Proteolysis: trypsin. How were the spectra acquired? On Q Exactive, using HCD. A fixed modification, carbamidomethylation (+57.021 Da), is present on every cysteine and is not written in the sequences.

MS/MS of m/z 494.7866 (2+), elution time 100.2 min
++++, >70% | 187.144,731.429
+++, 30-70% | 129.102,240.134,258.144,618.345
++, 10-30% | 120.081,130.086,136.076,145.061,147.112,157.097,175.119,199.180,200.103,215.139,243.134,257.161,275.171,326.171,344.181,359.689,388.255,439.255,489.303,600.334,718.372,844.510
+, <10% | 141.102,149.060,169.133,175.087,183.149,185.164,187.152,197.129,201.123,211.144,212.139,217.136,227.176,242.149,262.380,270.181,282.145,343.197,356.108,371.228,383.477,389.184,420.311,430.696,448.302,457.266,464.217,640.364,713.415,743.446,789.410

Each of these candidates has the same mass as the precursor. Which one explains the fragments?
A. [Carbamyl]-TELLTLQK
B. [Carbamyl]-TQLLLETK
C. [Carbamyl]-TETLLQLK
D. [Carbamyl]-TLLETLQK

[Carbamyl]-TLLETLQK, option D. Ion types: b and y; matched: 6 for A, 3 for B, 4 for C and 10 for D.

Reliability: 0.90
Explained peaks:
129.102  y(1)-H2O
130.086  y(1)-NH3
145.061  b(1)
147.112  y(1)
187.144  TL-CO internal
197.129  TL-H2O internal
199.180  LL-CO internal
215.139  TL internal
227.176  LL internal
240.134  b(2)-H2O
242.149  LQ internal
243.134  LE internal
257.161  y(2)-H2O
258.144  b(2)
275.171  y(2)
326.171  LET-H2O internal
343.197  TLQ internal
344.181  LET internal
371.228  b(3)
388.255  y(3)
457.266  LLET internal
489.303  y(4)
600.334  y(5)-H2O
618.345  y(5)
713.415  y(6)-H2O
731.429  y(6)
844.510  y(7)